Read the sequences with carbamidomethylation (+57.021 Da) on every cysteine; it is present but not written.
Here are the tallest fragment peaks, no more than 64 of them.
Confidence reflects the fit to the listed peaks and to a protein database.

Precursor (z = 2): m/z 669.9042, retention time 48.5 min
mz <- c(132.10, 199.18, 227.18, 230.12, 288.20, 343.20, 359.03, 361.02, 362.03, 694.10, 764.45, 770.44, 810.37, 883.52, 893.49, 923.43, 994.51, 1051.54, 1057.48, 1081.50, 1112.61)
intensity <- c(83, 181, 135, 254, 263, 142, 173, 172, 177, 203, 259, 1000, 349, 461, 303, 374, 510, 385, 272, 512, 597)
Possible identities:
1) LITQLPANELVK, highly likely
Modified residues: none
Elemental formula: C61H107N15O18
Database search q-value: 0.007
Precursor neutral mass: 1337.794 Da
Order not fixed by the main ion series: T3-Q4, P6-K12
Assigned peaks: 199.18 (a2); 227.18 (b2); 770.44 (y7); 883.52 (y8); 1112.61 (y10)

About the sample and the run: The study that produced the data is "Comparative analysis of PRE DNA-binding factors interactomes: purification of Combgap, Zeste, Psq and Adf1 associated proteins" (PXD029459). The sample analysed here came from Drosophila melanogaster. Experimental condition: strain: S2 cells; material: nuclear extract; extract: immunoprecipitation eluate. The peptides result from digestion with trypsin. The peptides were measured on Orbitrap Fusion Lumos.